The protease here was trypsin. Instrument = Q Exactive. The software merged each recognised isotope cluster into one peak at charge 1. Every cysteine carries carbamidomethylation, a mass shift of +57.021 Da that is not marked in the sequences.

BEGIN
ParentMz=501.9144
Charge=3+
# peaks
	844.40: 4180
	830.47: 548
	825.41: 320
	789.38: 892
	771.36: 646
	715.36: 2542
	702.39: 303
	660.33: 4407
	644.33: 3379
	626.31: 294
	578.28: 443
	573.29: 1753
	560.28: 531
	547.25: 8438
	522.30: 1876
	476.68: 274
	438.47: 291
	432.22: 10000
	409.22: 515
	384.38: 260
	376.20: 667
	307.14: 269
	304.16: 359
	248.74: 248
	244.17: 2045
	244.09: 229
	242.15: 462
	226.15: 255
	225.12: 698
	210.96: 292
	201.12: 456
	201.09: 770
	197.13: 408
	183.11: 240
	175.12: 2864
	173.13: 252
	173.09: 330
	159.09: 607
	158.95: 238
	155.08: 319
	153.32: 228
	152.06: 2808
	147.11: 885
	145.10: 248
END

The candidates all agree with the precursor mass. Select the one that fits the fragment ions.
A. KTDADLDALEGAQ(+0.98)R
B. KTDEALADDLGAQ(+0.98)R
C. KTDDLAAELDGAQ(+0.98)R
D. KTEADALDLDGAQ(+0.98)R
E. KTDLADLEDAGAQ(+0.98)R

(C)

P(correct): 0.99
What each peak is: y1 (175.12); y2 (304.16); y4 (432.22); y5 (547.25); y6 (660.33); y7 (789.38); b3^2 (173.09); b5 (573.29); b6 (644.33); b7 (715.36); b8 (844.40); y7-H2O (771.36); b6-H2O (626.31); internal AE (201.09); internal DGA (244.09)